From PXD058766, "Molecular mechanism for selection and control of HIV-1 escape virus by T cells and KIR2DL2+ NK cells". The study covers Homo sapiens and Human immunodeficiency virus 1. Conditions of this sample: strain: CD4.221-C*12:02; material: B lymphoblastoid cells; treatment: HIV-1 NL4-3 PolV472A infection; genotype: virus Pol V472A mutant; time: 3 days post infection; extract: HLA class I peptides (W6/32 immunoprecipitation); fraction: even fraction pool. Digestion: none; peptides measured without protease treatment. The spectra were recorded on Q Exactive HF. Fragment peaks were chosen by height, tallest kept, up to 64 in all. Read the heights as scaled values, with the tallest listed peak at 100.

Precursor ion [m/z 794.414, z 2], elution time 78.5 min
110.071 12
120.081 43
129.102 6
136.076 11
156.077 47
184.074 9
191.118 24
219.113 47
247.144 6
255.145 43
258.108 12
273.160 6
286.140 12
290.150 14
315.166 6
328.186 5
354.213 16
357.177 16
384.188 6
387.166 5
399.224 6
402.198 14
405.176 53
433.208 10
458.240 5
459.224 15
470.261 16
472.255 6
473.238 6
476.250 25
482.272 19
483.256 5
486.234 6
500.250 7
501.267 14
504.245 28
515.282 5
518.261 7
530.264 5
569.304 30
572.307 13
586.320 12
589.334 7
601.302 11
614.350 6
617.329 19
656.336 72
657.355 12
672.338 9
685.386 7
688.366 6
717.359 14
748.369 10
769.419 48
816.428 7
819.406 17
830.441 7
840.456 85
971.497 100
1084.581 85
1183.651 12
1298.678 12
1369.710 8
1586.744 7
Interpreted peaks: 156.077 y1; 255.145 y2; 354.213 y3; 482.272 y5; 569.304 y6; 656.336 y7; 769.419 y8; 840.456 y9; 971.497 y10; 1084.581 y11; 1183.651 y12; 1298.678 y13; 1369.710 y14; 219.113 b2; 290.150 b3; 405.176 b4; 504.245 b5; 617.329 b6; 748.369 b7; 819.406 b8; 387.166 b4-H2O; 486.234 b5-H2O; 191.118 a2; 476.250 a5; 589.334 a6; 258.108 internal AAD; 286.140 internal ADV; 315.166 internal SGAV; 328.186 internal DVL; 357.177 internal AADV; 399.224 internal ADVL; 459.224 internal DVLM; 110.071 imm(H); 120.081 imm(F)
First choice: FAADVLMAISSGAVVH (0.99)
Modified residues: none
Formula: C71H114N18O21S
Share of listed intensity explained: 79%
Backbone bonds with an ion: 13 of 15
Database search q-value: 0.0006
Protein match: Krueppel-like factor 16 (KLF16, Q9BXK1)
Protein positions: 11-26
Taxon: Homo sapiens
Neutral mass: 1586.813 Da
Stretches of unproven order: F1-A2, G12-A13